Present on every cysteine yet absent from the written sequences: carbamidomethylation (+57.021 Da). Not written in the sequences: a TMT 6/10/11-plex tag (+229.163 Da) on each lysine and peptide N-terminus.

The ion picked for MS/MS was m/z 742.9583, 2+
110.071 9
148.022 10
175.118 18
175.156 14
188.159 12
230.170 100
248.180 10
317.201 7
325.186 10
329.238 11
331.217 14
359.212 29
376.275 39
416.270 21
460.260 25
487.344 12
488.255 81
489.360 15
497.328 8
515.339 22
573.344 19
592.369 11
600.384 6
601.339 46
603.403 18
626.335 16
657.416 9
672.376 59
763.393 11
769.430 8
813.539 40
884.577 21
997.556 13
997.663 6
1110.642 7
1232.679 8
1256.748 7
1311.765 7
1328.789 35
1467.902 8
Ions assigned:
- 376.275: y1 +K
- 489.360: y2 +L
- 603.403: y3 +N
- 813.539: y5 +PI
- 884.577: y6 +A
- 997.663: y7 +I
- 359.212: b1 +E
- 488.255: b2 +E
- 601.339: b3 +I
- 672.376: b4 +A
- 769.430: b5 +P
- 331.217: a1
- 460.260: a2
- 573.344: a3
- 325.186: int(PIN)
- 230.170: cleaved tag
Top candidate: EEIAPINLK
Confidence: 0.99
Mods: only the fixed ones; Formula: C62[13C]8H119N13[15N]2O19; Theoretical neutral mass: 1483.9016 Da; Precursor mass error: +0.3 ppm; Bonds covered: 8 of 8; Observed mass: 1483.902 Da; Order taken from the database: none

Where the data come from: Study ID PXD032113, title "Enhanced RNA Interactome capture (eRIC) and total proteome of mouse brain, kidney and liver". Sample source (organism): Mus musculus. Ex vivo enhanced RNA interactome capture (eRIC) was used to define the RNA-bound proteomes of mouse brain, kidney and liver, comparing UV-crosslinked organ cryosections with non-crosslinked controls and with the total proteome input. Organ cryosections UV-crosslinked (254 nm) or not, lysed, poly(A) RNPs captured on LNA2.T beads and RNase-eluted; SP3 digestion, TMT10plex labelling, high-pH fractionation; nano-LC C18 on Orbitrap Fusion Lumos, positive DDA. Recorded for this sample: strain: C57BL/6J; genotype: wild type. Enzymatic digestion was performed using trypsin. Acquired on Orbitrap Fusion Lumos.